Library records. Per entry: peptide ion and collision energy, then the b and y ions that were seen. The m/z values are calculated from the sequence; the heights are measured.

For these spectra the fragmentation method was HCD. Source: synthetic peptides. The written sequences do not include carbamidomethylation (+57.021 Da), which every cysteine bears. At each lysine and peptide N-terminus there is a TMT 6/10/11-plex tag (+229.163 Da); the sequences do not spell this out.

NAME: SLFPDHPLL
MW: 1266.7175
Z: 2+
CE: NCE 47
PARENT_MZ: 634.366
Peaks
MZ 132.1019 I 2 ion y1
MZ 245.1860 I 21 ion y2
MZ 317.2022 I 76 ion b1
MZ 342.2387 I 6 ion y3
MZ 430.2863 I 100 ion b2
MZ 463.7503 I 5 ion b6 2+
MZ 577.3547 I 75 ion b3
MZ 674.4075 I 2 ion b4
MZ 789.4344 I 58 ion b5
MZ 926.4933 I 1 ion b6
END

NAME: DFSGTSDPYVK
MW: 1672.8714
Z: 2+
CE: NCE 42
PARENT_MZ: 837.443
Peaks
MZ 345.1971 I 100 ion b1
MZ 376.2757 I 70 ion y1
MZ 475.3441 I 33 ion y2
MZ 492.2656 I 26 ion b2
MZ 579.2976 I 21 ion b3
MZ 636.3190 I 19 ion b4
MZ 638.4075 I 9 ion y3
MZ 735.4603 I 63 ion y4
MZ 737.3668 I 12 ion b5
MZ 824.3987 I 7 ion b6
MZ 939.4257 I 51 ion b7
MZ 1036.4785 I 2 ion b8
MZ 1199.5417 I 2 ion b9
END

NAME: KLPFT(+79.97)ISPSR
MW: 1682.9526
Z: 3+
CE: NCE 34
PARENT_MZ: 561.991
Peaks
MZ 175.1190 I 35 ion y1
MZ 294.2177 I 38 ion b1 2+
MZ 350.7597 I 100 ion b2 2+
MZ 359.2037 I 25 ion y3
MZ 399.2861 I 10 ion b3 2+
MZ 446.2358 I 28 ion y4
MZ 472.8203 I 40 ion b4 2+
MZ 559.3198 I 52 ion y5
MZ 563.3273 I 3 ion b5 2+
MZ 587.4281 I 13 ion b1
MZ 700.5121 I 10 ion b2
MZ 984.4550 I 4 ion y8
END

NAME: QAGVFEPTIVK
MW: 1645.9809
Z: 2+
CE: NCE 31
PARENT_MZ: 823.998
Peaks
MZ 358.2288 I 47 ion b1
MZ 376.2757 I 68 ion y1
MZ 429.2659 I 27 ion b2
MZ 475.3441 I 42 ion y2
MZ 486.2874 I 23 ion b3
MZ 585.3558 I 55 ion b4
MZ 588.4282 I 12 ion y3
MZ 689.4759 I 4 ion y4
MZ 732.4242 I 40 ion b5
MZ 786.5287 I 100 ion y5
MZ 861.4668 I 91 ion b6
MZ 915.5712 I 22 ion y6
MZ 1059.5673 I 12 ion b8
MZ 1062.6396 I 48 ion y7
MZ 1172.6512 I 19 ion b9
MZ 1218.7295 I 25 ion y9
MZ 1271.7197 I 29 ion b10
MZ 1289.7666 I 40 ion y10
END

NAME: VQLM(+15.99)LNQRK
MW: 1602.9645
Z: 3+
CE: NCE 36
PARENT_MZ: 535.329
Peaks
MZ 266.6920 I 9 ion y2 2+
MZ 329.2386 I 58 ion b1
MZ 330.7213 I 14 ion y3 2+
MZ 376.2757 I 99 ion y1
MZ 387.7428 I 10 ion y4 2+
MZ 444.2849 I 21 ion y5 2+
MZ 457.2972 I 82 ion b2
MZ 517.8026 I 3 ion y6 2+
MZ 570.3813 I 100 ion b3
MZ 574.3446 I 10 ion y7 2+
MZ 614.8553 I 7 ion b8 2+
MZ 638.3738 I 22 ion y8 2+
MZ 717.4167 I 42 ion b4
MZ 774.4783 I 6 ion y4
MZ 830.5007 I 5 ion b5
MZ 887.5624 I 6 ion y5
MZ 944.5436 I 5 ion b6
MZ 1147.6819 I 3 ion y7
MZ 1228.7034 I 17 ion b8
END

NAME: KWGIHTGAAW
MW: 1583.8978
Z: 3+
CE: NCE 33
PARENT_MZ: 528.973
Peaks
MZ 205.0972 I 64 ion y1
MZ 276.1343 I 34 ion y2
MZ 294.2177 I 3 ion b1 2+
MZ 387.2574 I 2 ion b2 2+
MZ 415.7681 I 10 ion b3 2+
MZ 472.3101 I 60 ion b4 2+
MZ 540.8395 I 76 ion b5 2+
MZ 587.4281 I 3 ion b1
MZ 591.3634 I 21 ion b6 2+
MZ 619.8741 I 60 ion b7 2+
MZ 655.3927 I 100 ion b8 2+
MZ 690.9113 I 50 ion b9 2+
MZ 830.5289 I 2 ion b3
MZ 943.6129 I 7 ion b4
END

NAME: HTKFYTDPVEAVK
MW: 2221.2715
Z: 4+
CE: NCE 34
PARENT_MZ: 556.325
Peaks
MZ 238.1757 I 3 ion y2 2+
MZ 324.8726 I 2 ion b4 3+
MZ 367.2291 I 2 ion b1
MZ 376.2757 I 51 ion y1
MZ 379.2270 I 2 ion b5 3+
MZ 413.2710 I 5 ion b3 2+
MZ 451.2519 I 45 ion b7 3+
MZ 468.2768 I 1 ion b2
MZ 475.3441 I 26 ion y2
MZ 483.6028 I 10 ion b8 3+
MZ 486.8052 I 7 ion b4 2+
MZ 516.6256 I 1 ion b9 3+
MZ 546.3813 I 25 ion y3
MZ 559.6398 I 1 ion b10 3+
MZ 568.3369 I 6 ion b5 2+
MZ 618.8607 I 6 ion b6 2+
MZ 619.3572 I 3 ion y12 3+
MZ 675.4238 I 34 ion y4
MZ 676.3741 I 100 ion b7 2+
MZ 724.9006 I 14 ion b8 2+
MZ 774.4348 I 13 ion b9 2+
MZ 838.9561 I 8 ion b10 2+
MZ 874.4746 I 3 ion b11 2+
END

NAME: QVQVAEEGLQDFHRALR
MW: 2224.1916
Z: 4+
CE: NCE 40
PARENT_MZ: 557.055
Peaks
MZ 120.0811 I 20 ion immonium F
MZ 175.1190 I 32 ion y1
MZ 258.1743 I 1 ion y4 2+
MZ 288.2030 I 3 ion y2
MZ 326.7037 I 4 ion y5 2+
MZ 358.2288 I 63 ion b1
MZ 359.2401 I 16 ion y3
MZ 400.2379 I 43 ion y6 2+
MZ 457.2972 I 71 ion b2
MZ 457.7514 I 6 ion y7 2+
MZ 515.3412 I 2 ion y4
MZ 521.7807 I 10 ion y8 2+
MZ 578.3227 I 6 ion y9 2+
MZ 585.3558 I 100 ion b3
MZ 606.8334 I 38 ion y10 2+
MZ 652.4001 I 2 ion y5
MZ 671.3547 I 26 ion y11 2+
MZ 684.4242 I 30 ion b4
MZ 735.8760 I 27 ion y12 2+
MZ 755.4613 I 10 ion b5
MZ 771.3946 I 27 ion y13 2+
MZ 799.4686 I 6 ion y6
MZ 820.9288 I 6 ion y14 2+
MZ 884.5039 I 5 ion b6
MZ 914.4955 I 2 ion y7
END